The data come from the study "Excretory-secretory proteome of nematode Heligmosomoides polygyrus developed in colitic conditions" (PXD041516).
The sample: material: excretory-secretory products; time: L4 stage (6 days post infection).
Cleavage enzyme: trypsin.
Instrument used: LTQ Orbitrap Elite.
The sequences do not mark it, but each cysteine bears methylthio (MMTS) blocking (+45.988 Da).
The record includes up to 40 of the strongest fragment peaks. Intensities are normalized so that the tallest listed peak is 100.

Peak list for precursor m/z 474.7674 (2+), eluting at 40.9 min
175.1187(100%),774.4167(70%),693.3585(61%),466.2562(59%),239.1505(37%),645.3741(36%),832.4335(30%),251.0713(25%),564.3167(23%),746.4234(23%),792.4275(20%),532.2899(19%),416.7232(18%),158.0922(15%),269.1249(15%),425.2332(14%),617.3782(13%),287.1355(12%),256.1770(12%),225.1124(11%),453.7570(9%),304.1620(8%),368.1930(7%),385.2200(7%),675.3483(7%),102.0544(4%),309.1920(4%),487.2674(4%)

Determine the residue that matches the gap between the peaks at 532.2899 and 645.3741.
The match is leucine or isoleucine (L/I): gap 113.0842, residue mass 113.0841.

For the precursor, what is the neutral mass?
The calculation (m/z − 1.00728) × 2 returns 947.520 Da.

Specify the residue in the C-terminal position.
Arginine [R].

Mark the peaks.
175.12: y1+, 304.16: y2+, 564.32: y4+, 693.36: y5+, 425.23: y6++, 256.18: b2+, 385.22: b3+, 532.29: b4+, 645.37: b5+, 774.42: b6+, 158.09: y1-NH3+, 287.14: y2-NH3+, 675.35: y5-H2O+, 832.43: y6-NH3+, 416.72: y6-NH3++, 239.15: b2-NH3+, 368.19: b3-NH3+, 617.38: a5+, 746.42: a6+, 466.26: precursor-NH3++, 102.05: imm E

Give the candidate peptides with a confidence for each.
  VREFIER, near certain

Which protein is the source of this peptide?
F-BAR domain-containing protein (HPBE_LOCUS9834, A0A3P7ZEG5), residues 366 to 372; it is shared, with other genes numbering 2.